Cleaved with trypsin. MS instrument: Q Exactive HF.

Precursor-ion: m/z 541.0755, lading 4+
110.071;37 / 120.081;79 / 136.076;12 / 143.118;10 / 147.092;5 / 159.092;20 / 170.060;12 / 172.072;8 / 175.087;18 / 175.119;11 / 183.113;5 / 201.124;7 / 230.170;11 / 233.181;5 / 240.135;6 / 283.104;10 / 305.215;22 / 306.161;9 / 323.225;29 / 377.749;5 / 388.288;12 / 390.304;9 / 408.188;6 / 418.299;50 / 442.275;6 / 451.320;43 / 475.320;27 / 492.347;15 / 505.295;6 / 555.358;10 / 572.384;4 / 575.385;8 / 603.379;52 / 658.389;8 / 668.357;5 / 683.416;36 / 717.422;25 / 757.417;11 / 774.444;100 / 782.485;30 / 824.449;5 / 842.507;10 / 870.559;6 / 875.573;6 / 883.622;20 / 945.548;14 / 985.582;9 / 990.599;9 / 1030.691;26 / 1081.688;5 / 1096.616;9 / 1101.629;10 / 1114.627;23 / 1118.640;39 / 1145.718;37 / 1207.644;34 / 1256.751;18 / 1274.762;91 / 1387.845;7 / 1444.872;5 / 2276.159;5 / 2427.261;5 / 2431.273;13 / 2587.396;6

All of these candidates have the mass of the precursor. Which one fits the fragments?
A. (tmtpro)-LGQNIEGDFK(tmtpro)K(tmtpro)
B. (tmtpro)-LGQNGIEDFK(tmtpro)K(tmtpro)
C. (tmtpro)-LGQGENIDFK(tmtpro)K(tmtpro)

B, (tmtpro)-LGQNGIEDFK(tmtpro)K(tmtpro). Matched b and y fragment ions: 9 for A, 12 for B and 7 for C.

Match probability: 99%
Annotation:
451.320  y1+
883.622  y2+
1030.691  y3+
1145.718  y4+
1274.762  y5+
1387.845  y6+
1444.872  y7+
418.299  b1+
475.320  b2+
603.379  b3+
717.422  b4+
774.444  b5+
1256.751  y5-H2O+
757.417  b5-NH3+
390.304  a1+
575.385  a3+
172.072  internal NG
824.449  internal EDFK(tmtpro)
120.081  immonium F
305.215  intact tag